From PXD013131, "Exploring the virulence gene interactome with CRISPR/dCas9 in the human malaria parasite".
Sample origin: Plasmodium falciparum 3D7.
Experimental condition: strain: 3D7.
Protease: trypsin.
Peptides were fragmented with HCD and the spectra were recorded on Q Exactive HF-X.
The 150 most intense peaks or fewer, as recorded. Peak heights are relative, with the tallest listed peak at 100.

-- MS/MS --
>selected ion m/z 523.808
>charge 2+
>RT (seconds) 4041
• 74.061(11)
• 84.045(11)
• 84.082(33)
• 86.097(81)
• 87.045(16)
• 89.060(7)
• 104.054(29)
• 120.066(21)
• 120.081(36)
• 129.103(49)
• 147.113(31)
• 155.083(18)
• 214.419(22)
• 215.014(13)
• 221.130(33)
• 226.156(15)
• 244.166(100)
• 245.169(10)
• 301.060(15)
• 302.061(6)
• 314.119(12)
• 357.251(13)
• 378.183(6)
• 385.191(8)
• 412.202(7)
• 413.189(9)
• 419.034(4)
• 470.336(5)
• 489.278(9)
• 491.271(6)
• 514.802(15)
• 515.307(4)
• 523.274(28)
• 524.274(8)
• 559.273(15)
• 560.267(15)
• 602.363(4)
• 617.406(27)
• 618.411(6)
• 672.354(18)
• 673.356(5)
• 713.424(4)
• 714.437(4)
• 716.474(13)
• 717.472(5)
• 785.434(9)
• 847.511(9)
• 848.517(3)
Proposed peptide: QAMVFLLPK (99%)
Modifications: none
Molecular formula: C50H83N11O11S
Matched intensity: 70%
Bond coverage: 7 of 8
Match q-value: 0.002
Protein match: Importin subunit beta, putative (PF3D7_0815200, Q8IAY9)
Taxon: Plasmodium falciparum
Neutral mass: 1045.601 Da
Peak annotations:
- y1, 147.113
- y2, 244.166
- y3, 357.251
- y4, 470.336
- y5, 617.406
- y6, 716.474
- y7, 847.511
- y1-H2O, 129.103
- y2-H2O, 226.156
- b3-NH3, 314.119
- b4-H2O, 412.202
- b4-NH3, 413.189
- b5-H2O, 559.273
- b6-H2O, 672.354
- b7-H2O, 785.434
- parent-H2O++, 514.802
- MVFL internal, 491.271
- Q-NH3 immonium, 84.045
- K-NH3 immonium, 84.082
- L/I immonium, 86.097
- M immonium, 104.054
- F immonium, 120.081
- y2 M+1, 245.169
- parent-H2O++ M+1, 515.307
- y5 M+1, 618.411
- b6-H2O M+1, 673.356
- y6 M+1, 717.472
- y7 M+1, 848.517